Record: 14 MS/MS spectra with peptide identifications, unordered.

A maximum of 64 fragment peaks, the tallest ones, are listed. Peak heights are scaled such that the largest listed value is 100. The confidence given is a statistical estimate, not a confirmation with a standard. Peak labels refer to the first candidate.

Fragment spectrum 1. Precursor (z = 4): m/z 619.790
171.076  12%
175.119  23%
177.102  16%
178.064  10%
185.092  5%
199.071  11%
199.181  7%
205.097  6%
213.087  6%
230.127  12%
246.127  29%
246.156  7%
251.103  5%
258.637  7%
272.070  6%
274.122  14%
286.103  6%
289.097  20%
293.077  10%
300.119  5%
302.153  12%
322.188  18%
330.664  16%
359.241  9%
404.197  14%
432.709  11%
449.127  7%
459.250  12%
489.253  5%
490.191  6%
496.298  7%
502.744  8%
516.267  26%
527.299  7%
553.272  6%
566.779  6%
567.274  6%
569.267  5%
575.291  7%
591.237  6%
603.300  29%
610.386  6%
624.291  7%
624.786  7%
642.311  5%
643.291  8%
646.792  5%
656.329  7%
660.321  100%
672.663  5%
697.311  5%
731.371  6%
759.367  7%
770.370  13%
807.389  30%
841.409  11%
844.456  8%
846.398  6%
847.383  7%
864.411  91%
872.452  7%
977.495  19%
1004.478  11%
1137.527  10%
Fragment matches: 175.12 = y1 +R | 322.19 = y2 +F | 459.25 = y3 +H | 230.13 = y3²⁺ | 516.27 = y4 +G | 258.64 = y4²⁺ | 603.30 = y5 +S | 302.15 = y5²⁺ | 660.32 = y6 +G | 330.66 = y6²⁺ | 807.39 = y7 +F | 404.20 = y7²⁺ | 864.41 = y8 +G | 432.71 = y8²⁺ | 977.50 = y9 +L | 489.25 = y9²⁺ | 1137.53 = y10 +C(+57.02) | 569.27 = y10²⁺ | 642.31 = y6-H2O | 643.29 = y6-NH3 | 846.40 = y8-H2O | 847.38 = y8-NH3 | 624.29 = y11-H2O²⁺ | 624.79 = y11-NH3²⁺ | 213.09 = b2-CH4SO | 177.10 = internal GF-CO | 205.10 = internal GF | 246.13 = internal LC(+57.02)-CO | 274.12 = internal LC(+57.02) | 289.10 = internal C(+57.02)Q | 449.13 = internal C(+57.02)QC(+57.02)
Candidates, best first: {"(+42.01)-M(+15.99)SESGFKLLC(+57.02)QC(+57.02)LGFGSGHFR": "90%"}
Bond coverage: 10 of 20 | Precursor neutral mass: 2475.131 Da

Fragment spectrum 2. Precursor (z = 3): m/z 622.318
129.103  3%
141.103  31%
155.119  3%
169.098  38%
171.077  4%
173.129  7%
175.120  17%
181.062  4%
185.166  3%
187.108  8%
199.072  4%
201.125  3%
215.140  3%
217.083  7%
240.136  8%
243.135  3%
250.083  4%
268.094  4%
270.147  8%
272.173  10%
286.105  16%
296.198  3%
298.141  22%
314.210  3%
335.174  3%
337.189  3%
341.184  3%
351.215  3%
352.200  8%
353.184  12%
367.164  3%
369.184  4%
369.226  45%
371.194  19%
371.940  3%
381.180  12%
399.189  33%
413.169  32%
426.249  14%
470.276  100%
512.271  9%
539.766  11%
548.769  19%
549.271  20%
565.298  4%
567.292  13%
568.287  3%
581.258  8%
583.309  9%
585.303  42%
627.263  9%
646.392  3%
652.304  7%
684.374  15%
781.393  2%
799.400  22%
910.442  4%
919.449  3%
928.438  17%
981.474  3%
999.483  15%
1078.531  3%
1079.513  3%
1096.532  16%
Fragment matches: 175.12 = y1 +R | 272.17 = y2 +P | 369.23 = y3 +P | 470.28 = y4 +T | 585.30 = y5 +D | 684.37 = y6 +V | 799.40 = y7 +D | 928.44 = y8 +E | 999.48 = y9 +A | 1096.53 = y10 +P | 548.77 = y10²⁺ | 217.08 = b2 +ES | 351.22 = y3-H2O | 352.20 = y3-NH3 | 567.29 = y5-H2O | 781.39 = y7-H2O | 910.44 = y8-H2O | 981.47 = y9-H2O | 1078.53 = y10-H2O | 1079.51 = y10-NH3 | 539.77 = y10-H2O²⁺ | 199.07 = b2-H2O | 286.11 = b3-H2O | 399.19 = b4-H2O | 512.27 = b5-H2O | 583.31 = b6-H2O | 141.10 = internal AP-CO | 169.10 = internal AP | 173.13 = internal SI-CO | 201.13 = internal SI | 240.14 = internal APA | 296.20 = internal SII-H2O | 298.14 = internal PAE | 314.21 = internal SII | 337.19 = internal APAP | 413.17 = internal PAED | 581.26 = internal PAPAED | 627.26 = internal PAEDVD | 549.27 = y10²⁺ 13C
Candidates, best first: {"ESSIIAPAPAEDVDTPPR": "99%"}
Bond coverage: 11 of 17 | Precursor neutral mass: 1863.932 Da

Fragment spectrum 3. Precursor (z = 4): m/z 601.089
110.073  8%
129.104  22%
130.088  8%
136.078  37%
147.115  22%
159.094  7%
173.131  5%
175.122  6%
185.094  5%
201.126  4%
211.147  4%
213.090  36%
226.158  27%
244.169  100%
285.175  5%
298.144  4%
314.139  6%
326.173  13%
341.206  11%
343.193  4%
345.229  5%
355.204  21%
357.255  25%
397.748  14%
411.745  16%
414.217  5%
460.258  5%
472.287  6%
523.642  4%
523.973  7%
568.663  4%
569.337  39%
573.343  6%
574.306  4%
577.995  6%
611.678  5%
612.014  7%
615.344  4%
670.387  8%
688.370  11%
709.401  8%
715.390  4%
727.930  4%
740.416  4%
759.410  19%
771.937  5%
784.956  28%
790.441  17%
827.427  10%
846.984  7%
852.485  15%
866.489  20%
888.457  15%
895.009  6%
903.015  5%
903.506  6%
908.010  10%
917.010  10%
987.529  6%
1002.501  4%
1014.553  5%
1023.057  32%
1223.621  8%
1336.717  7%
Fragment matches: 147.12 = y1 +K | 244.17 = y2 +P | 357.26 = y3 +L | 472.29 = y4 +D | 569.34 = y5 +P | 285.18 = y5²⁺ | 670.39 = y6 +T | 790.44 = y13²⁺ | 846.98 = y14²⁺ +L | 343.19 = b2 +WR | 709.40 = b5 +KTH | 355.20 = b5²⁺ | 411.75 = b6²⁺ +L | 727.93 = b11²⁺ | 784.96 = b12²⁺ +N | 523.64 = b12³⁺ | 866.49 = b13²⁺ +Y | 578.00 = b13³⁺ | 917.01 = b14²⁺ +T | 611.68 = b14³⁺ | 1023.06 = b16²⁺ +PD | 129.10 = y1-H2O | 130.09 = y1-NH3 | 226.16 = y2-H2O | 908.01 = b14-H2O²⁺ | 185.09 = internal PD-CO | 211.15 = internal LP | 213.09 = internal PD | 314.14 = internal TPD | 326.17 = internal PDL | 110.07 = imm(H) | 136.08 = imm(Y) | 159.09 = imm(W) | 523.97 = b12³⁺ 13C | 612.01 = b14³⁺ 13C
Candidates, best first: {"WRKTHLTYRIVNYTPDLPK": "99%"}
Bond coverage: 11 of 18 | Precursor neutral mass: 2400.327 Da

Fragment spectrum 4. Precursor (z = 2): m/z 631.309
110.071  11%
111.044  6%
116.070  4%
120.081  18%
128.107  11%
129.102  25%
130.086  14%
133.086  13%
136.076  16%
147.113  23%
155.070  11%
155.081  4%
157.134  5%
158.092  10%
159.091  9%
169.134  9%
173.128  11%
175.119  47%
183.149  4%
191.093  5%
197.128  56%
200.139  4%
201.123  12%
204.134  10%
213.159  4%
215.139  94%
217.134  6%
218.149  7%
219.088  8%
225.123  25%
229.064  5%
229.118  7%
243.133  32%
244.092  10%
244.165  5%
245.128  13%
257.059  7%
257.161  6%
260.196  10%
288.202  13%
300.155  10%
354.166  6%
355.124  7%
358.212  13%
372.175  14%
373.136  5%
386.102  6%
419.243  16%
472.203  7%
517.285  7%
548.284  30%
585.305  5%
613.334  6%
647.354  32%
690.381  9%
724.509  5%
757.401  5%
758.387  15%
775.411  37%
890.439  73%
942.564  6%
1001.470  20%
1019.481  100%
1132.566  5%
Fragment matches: 175.12 = y1 +R | 288.20 = y2 +L | 419.24 = y3 +M | 548.28 = y4 +E | 647.35 = y5 +V | 775.41 = y6 +Q | 890.44 = y7 +D | 1019.48 = y8 +E | 1132.57 = y9 +L | 243.13 = b2 +(+42.01)-SL | 372.18 = b3 +E | 158.09 = y1-NH3 | 757.40 = y6-H2O | 758.39 = y6-NH3 | 1001.47 = y8-H2O | 225.12 = b2-H2O | 354.17 = b3-H2O | 215.14 = a2 | 201.12 = internal VE-CO | 229.12 = internal VE | 244.09 = internal DQ | 355.12 = internal EDQ-H2O | 373.14 = internal EDQ | 472.20 = internal EDQV
Candidates, best first: {"(+42.01)-SLEDQVEMLR": "99%"}
Bond coverage: 9 of 9 | Precursor neutral mass: 1260.603 Da

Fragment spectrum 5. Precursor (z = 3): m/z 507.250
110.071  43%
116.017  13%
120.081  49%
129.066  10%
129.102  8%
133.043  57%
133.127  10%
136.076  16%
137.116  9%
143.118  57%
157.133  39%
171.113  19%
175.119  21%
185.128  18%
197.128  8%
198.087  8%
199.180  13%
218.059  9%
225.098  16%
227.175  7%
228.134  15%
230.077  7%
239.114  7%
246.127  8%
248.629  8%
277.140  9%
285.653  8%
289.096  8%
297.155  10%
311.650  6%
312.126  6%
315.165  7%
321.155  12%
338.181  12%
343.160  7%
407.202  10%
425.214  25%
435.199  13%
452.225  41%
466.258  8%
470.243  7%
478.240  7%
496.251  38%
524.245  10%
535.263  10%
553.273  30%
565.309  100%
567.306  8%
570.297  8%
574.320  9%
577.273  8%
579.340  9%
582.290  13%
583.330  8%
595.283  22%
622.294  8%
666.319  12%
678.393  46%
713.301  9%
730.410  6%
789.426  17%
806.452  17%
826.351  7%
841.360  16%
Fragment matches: 175.12 = y1 +R | 338.18 = y2 +Y | 452.23 = y3 +N | 565.31 = y4 +I | 678.39 = y5 +I | 806.45 = y6 +Q | 225.10 = b2 +HS | 312.13 = b3 +S | 425.21 = b4 +L | 496.25 = b5 +A | 248.63 = b5²⁺ | 553.27 = b6 +G | 277.14 = b6²⁺ | 713.30 = b7 +C(+57.02) | 841.36 = b8 +Q | 321.16 = y2-NH3 | 435.20 = y3-NH3 | 789.43 = y6-NH3 | 407.20 = b4-H2O | 478.24 = b5-H2O | 535.26 = b6-H2O | 582.29 = b11-H2O²⁺ | 129.07 = internal AG | 157.13 = internal LA-CO | 185.13 = internal LA | 199.18 = internal II-CO | 218.06 = internal GC(+57.02) | 227.18 = internal II | 228.13 = internal IN | 289.10 = internal C(+57.02)Q | 110.07 = imm(H) | 133.04 = imm(C(cam)) | 136.08 = imm(Y)
Candidates, best first: {"HSSLAGC(+57.02)QIINYR selected as M+1": "90%"}
Bond coverage: 11 of 12 | Precursor neutral mass: 1518.728 Da (M+1 peak)

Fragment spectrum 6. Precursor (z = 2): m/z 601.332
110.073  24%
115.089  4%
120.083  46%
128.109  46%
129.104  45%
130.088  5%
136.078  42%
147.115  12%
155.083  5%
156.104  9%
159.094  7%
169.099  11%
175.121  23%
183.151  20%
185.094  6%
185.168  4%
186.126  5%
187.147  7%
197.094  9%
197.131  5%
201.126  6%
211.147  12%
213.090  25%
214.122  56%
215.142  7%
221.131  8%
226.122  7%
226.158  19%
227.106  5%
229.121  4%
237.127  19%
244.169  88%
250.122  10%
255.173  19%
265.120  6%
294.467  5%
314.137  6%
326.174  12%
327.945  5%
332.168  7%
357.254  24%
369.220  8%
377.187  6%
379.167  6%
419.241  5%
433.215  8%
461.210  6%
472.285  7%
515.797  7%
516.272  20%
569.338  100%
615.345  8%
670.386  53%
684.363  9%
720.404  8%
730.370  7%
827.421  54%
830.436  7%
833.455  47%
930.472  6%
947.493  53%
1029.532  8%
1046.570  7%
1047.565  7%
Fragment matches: 147.12 = y1 +K | 244.17 = y2 +P | 357.25 = y3 +L | 472.29 = y4 +D | 569.34 = y5 +P | 670.39 = y6 +T | 833.46 = y7 +Y | 947.49 = y8 +N | 1046.57 = y9 +V | 156.10 = b1 +(+42.01)-I | 255.17 = b2 +V | 369.22 = b3 +N | 129.10 = y1-H2O | 130.09 = y1-NH3 | 226.16 = y2-H2O | 930.47 = y8-NH3 | 1029.53 = y9-NH3 | 128.11 = a1 | 183.15 = internal LP-CO | 185.09 = internal PD-CO | 186.13 = internal VN-CO | 201.13 = internal DL-CO | 211.15 = internal LP | 213.09 = internal PD | 214.12 = internal VN | 229.12 = internal DL | 237.13 = internal YT-CO | 265.12 = internal YT | 314.14 = internal TPD | 326.17 = internal PDL | 377.19 = internal VNY | 379.17 = internal NYT | 136.08 = imm(Y) | 1047.57 = y9 13C
Candidates, best first: {"(+42.01)-IVNYTPDLPK": "99%"}
Bond coverage: 9 of 9 | Precursor neutral mass: 1200.649 Da

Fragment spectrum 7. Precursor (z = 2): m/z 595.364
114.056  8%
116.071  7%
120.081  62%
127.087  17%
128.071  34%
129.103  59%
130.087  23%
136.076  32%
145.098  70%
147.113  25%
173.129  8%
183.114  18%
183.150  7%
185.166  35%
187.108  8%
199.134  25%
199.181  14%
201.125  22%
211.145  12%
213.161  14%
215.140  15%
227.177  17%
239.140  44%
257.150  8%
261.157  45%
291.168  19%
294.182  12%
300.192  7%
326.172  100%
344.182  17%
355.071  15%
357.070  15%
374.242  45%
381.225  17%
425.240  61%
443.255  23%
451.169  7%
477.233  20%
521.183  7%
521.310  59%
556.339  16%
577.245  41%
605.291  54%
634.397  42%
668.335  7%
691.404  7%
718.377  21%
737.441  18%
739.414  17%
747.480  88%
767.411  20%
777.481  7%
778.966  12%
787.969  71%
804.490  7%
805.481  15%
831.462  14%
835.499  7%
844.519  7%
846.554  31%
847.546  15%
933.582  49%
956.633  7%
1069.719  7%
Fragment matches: 147.11 = y1 +K | 261.16 = y2 +N | 374.24 = y3 +L | 521.31 = y4 +F | 634.40 = y5 +L | 747.48 = y6 +I | 846.55 = y7 +V | 933.58 = y8 +S | 257.15 = b2 +(+42.01)-TI | 344.18 = b3 +S | 443.26 = b4 +V | 556.34 = b5 +I | 129.10 = y1-H2O | 130.09 = y1-NH3 | 239.14 = b2-H2O | 326.17 = b3-H2O | 425.24 = b4-H2O | 116.07 = a1 | 173.13 = internal IS-CO | 183.11 = internal IS-H2O | 185.17 = internal VI-CO | 187.11 = internal SV | 199.18 = internal IL-CO | 201.13 = internal IS | 213.16 = internal VI | 227.18 = internal IL | 300.19 = internal ISV | 120.08 = imm(F)
Candidates, best first: {"(+42.01)-TISVILFLNK": "99%"}
Bond coverage: 8 of 9 | Precursor neutral mass: 1188.713 Da

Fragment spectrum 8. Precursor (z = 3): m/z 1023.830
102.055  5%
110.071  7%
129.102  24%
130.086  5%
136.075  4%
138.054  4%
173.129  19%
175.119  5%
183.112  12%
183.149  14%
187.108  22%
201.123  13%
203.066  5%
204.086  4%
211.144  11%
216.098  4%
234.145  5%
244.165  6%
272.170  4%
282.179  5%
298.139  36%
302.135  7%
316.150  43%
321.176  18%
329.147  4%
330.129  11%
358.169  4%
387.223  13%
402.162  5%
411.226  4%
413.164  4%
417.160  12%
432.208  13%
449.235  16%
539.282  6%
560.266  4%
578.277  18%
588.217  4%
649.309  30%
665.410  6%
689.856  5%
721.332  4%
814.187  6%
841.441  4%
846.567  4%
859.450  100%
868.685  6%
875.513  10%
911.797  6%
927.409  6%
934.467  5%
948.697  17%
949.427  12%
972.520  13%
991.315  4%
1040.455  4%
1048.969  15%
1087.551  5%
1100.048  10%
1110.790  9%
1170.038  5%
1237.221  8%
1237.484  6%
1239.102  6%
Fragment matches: 234.15 = y2 +SK | 321.18 = y3 +S | 449.24 = y4 +Q | 578.28 = y5 +E | 649.31 = y6 +A | 859.45 = y8 +PI | 1087.55 = y10 +DI | 201.12 = b2 +LS | 316.15 = b3 +D | 1048.97 = b19²⁺ | 129.10 = y1-H2O | 130.09 = y1-NH3 | 432.21 = y4-NH3 | 560.27 = y5-H2O | 841.44 = y8-H2O | 183.11 = b2-H2O | 298.14 = b3-H2O | 1040.46 = b19-NH3²⁺ | 173.13 = a2 | 183.15 = internal IP-CO | 203.07 = internal SD | 211.14 = internal IP | 216.10 = internal NT | 282.18 = internal PIA | 302.14 = internal SDV | 329.15 = internal AEQ | 330.13 = internal DVD | 358.17 = internal ANTA | 402.16 = internal DANT | 411.23 = internal PIAE | 417.16 = internal SDVD | 539.28 = internal PIAEQ | 102.06 = imm(E) | 110.07 = imm(H)
Candidates, best first: {"LSDVDANTAIKHEEQSNEDIPIAEQSSK selected as M+1": "90%"}
Bond coverage: 10 of 27 | Precursor neutral mass: 3068.468 Da (M+1 peak)

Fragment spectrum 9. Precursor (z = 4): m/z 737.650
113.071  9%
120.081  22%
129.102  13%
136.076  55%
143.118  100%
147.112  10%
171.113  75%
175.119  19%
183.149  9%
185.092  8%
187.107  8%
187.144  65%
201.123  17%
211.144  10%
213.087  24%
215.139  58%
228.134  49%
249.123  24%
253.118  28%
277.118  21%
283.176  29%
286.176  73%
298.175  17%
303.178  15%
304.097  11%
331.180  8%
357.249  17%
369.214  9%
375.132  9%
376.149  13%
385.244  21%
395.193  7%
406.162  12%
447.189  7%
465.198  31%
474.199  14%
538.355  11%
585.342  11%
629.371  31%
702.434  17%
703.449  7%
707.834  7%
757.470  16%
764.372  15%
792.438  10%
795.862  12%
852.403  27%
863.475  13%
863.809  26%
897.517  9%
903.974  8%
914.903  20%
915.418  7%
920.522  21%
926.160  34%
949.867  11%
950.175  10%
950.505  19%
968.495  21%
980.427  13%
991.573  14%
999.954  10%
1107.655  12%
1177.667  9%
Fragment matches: 175.12 = y1 +R | 303.18 = y3 +GA | 629.37 = y6 +NVI | 757.47 = y7 +K | 920.52 = y8 +Y | 991.57 = y9 +A | 1177.67 = y11 +SV | 863.48 = y23³⁺ | 926.16 = y25³⁺ +GM | 171.11 = b2 +VA | 228.13 = b3 +G | 474.20 = b5 +MD | 143.12 = a2 | 304.10 = internal GMD | 375.13 = internal AGMD | 136.08 = imm(Y) | 863.81 = y23³⁺ 13C
Candidates, best first: {"VAGMDVELTVEERNLLSVAYKNVIGAR selected as M+1": "90%"}
Bond coverage: 11 of 26 | Precursor neutral mass: 2946.571 Da (M+1 peak)

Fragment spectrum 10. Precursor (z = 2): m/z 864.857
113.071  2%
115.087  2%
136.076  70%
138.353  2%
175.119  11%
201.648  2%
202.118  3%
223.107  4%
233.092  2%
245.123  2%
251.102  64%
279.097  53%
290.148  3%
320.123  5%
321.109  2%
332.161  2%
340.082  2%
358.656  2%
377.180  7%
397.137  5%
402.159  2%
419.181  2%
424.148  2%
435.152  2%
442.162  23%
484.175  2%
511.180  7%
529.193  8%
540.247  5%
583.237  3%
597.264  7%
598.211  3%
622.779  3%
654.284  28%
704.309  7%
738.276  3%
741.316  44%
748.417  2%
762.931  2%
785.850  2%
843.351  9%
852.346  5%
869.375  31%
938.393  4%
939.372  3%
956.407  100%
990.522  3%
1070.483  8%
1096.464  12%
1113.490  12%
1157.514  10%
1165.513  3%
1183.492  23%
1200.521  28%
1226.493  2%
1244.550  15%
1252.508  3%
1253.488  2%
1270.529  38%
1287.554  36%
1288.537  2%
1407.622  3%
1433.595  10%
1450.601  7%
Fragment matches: 175.12 = y1 +R | 290.15 = y2 +D | 377.18 = y3 +S | 540.25 = y4 +Y | 597.26 = y5 +G | 654.28 = y6 +G | 741.32 = y7 +S | 869.38 = y8 +Q | 956.41 = y9 +S | 1113.49 = y10 +R(+0.98) | 1200.52 = y11 +S | 1287.55 = y12 +S | 279.10 = b2 +DY | 442.16 = b3 +Y | 529.19 = b4 +S | 852.35 = y8-NH3 | 938.39 = y9-H2O | 939.37 = y9-NH3 | 1096.46 = y10-NH3 | 1183.49 = y11-NH3 | 1270.53 = y12-NH3 | 1433.60 = y13-NH3 | 424.15 = b3-H2O | 511.18 = b4-H2O | 598.21 = b5-H2O | 251.10 = a2 | 245.12 = internal SR(+0.98) | 136.08 = imm(Y)
Candidates, best first: {"DYYSSR(+0.98)SQSGGYSDR": "99%"}
Bond coverage: 13 of 14 | Precursor neutral mass: 1727.699 Da

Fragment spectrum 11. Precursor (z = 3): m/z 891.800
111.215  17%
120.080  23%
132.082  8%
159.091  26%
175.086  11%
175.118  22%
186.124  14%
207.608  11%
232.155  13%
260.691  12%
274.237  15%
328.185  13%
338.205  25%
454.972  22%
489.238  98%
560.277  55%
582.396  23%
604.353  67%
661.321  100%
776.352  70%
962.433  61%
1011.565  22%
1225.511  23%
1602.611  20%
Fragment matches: 175.12 = y1 +R | 489.24 = y4 +GQE | 560.28 = y5 +A | 661.32 = y6 +T | 776.35 = y7 +D | 962.43 = y8 +W | 207.61 = y3-H2O²⁺ | 328.19 = internal VLD | 159.09 = imm(W)
Candidates, best first: {"(+43.01)-NKVLDVDGVKVKLQMWDTAGQER selected as M+1": "90%"}
Bond coverage: 6 of 22 | Precursor neutral mass: 2672.378 Da (M+1 peak)

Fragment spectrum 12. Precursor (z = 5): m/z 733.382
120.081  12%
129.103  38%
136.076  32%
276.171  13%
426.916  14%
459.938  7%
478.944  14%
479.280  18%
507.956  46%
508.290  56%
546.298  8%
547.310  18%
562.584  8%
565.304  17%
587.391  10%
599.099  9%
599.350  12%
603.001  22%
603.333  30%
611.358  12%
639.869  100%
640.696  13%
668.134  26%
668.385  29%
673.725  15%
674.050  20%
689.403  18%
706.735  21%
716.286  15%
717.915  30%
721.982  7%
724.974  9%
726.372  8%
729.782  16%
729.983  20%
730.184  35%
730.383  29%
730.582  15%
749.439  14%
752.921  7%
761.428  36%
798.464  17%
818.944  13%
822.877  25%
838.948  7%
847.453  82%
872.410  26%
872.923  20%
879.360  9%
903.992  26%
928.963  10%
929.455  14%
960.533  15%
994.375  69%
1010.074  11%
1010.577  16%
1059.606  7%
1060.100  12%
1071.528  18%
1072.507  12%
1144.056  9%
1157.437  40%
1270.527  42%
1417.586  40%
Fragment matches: 276.17 = y2 +TR | 547.31 = y9²⁺ | 611.36 = y10²⁺ +K | 639.87 = y11²⁺ +G | 426.92 = y11³⁺ | 689.40 = y12²⁺ +V | 459.94 = y12³⁺ | 717.92 = y13²⁺ +G | 478.94 = y13³⁺ | 761.43 = y14²⁺ +S | 507.96 = y14³⁺ | 818.94 = y15²⁺ +D | 546.30 = y15³⁺ | 847.45 = y16²⁺ +G | 565.30 = y16³⁺ | 903.99 = y17²⁺ +I | 603.00 = y17³⁺ | 960.53 = y18²⁺ +L | 640.70 = y18³⁺ | 1010.07 = y19²⁺ +V | 673.73 = y19³⁺ | 1059.61 = y20²⁺ +V | 706.74 = y20³⁺ | 749.44 = y21³⁺ +K | 798.46 = y22³⁺ +F | 716.29 = b6 | 879.36 = b7 +Y | 994.38 = b8 +D | 1157.44 = b9 +Y | 1270.53 = b10 +L | 1417.59 = b11 +F | 822.88 = b13²⁺ +KV | 872.41 = b14²⁺ +V | 928.96 = b15²⁺ +L | 1071.53 = b18²⁺ +IGD | 752.92 = y14-NH3²⁺ | 838.95 = y16-NH3²⁺ | 729.78 = precursor-H2O⁵⁺ | 729.98 = precursor-NH3⁵⁺ | 120.08 = imm(F) | 136.08 = imm(Y) | 479.28 = y13³⁺ 13C | 508.29 = y14³⁺ 13C | 603.33 = y17³⁺ 13C | 730.18 = precursor-NH3⁵⁺ 13C | 730.38 = precursor-NH3⁵⁺ 13C2 | 730.58 = precursor-NH3⁵⁺ 13C3 | 1010.58 = y19²⁺ 13C | 1060.10 = y20²⁺ 13C
Candidates, best first: {"(+42.01)-GTRDDEYDYLFKVVLIGDSGVGKSNLLSRFTR": "99%"}
Bond coverage: 19 of 31 | Precursor neutral mass: 3661.874 Da

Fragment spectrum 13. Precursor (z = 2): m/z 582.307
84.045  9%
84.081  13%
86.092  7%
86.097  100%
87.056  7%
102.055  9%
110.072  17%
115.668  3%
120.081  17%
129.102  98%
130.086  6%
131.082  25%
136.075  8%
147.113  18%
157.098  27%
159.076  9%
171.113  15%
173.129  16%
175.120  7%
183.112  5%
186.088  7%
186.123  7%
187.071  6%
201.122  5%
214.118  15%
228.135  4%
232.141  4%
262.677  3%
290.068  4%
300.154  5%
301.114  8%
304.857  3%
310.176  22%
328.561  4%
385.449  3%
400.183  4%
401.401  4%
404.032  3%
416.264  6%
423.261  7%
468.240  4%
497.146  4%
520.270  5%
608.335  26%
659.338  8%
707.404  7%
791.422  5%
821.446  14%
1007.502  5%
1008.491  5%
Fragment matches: 147.11 = y1 +K | 310.18 = y2 +Y | 423.26 = y3 +I | 608.34 = y5 +AN | 707.40 = y6 +V | 821.45 = y7 +N | 1007.50 = y9 +GE | 157.10 = b1 +(+43.01)-L | 214.12 = b2 +G | 130.09 = y1-NH3 | 520.27 = y4-NH3 | 129.10 = a1 | 186.12 = a2 | 159.08 = internal GE-CO | 171.11 = internal VA | 186.09 = internal AN | 187.07 = internal GE | 228.14 = internal NI | 301.11 = internal GEN | 400.18 = internal GENV | 84.05 = imm(E-H2O) | 84.08 = imm(K-NH3) | 86.10 = imm(L/I) | 87.06 = imm(N) | 102.06 = imm(E) | 136.08 = imm(Y)
Candidates, best first: {"(+43.01)-LGENVANIYK": "99%"}
Bond coverage: 8 of 9 | Precursor neutral mass: 1162.599 Da

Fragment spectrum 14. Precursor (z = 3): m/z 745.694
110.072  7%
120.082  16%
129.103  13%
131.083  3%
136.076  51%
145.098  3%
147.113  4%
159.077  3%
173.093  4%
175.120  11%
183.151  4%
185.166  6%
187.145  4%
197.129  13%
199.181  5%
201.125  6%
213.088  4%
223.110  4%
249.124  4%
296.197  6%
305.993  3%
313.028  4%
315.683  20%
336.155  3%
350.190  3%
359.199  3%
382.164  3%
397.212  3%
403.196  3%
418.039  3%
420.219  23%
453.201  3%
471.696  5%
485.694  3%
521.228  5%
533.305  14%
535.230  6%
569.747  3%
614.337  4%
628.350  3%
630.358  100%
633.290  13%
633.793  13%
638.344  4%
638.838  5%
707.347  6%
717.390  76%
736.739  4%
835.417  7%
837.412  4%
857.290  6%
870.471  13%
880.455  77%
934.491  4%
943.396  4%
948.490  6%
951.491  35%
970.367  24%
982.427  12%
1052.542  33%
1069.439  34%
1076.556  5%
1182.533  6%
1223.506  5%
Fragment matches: 175.12 = y1 +R | 420.22 = y4 +GTS | 533.31 = y5 +L | 630.36 = y6 +P | 315.68 = y6²⁺ | 717.39 = y7 +S | 359.20 = y7²⁺ | 880.46 = y8 +Y | 951.49 = y9 +A | 1052.54 = y10 +T | 403.20 = y4-NH3 | 350.19 = y7-H2O²⁺ | 934.49 = y17-H2O²⁺ | 131.08 = internal GT-CO | 145.10 = internal TA-CO | 159.08 = internal GT | 173.09 = internal TA | 336.16 = internal TAY | 110.07 = imm(H) | 120.08 = imm(F) | 136.08 = imm(Y)
Candidates, best first: {"(+42.01)-FC(+57.02)QQHDIVITAYSPLGTSR": "90%"}
Bond coverage: 8 of 18 | Precursor neutral mass: 2234.060 Da

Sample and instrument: Species: Homo sapiens. Cleaved with trypsin. The data were collected using HCD fragmentation.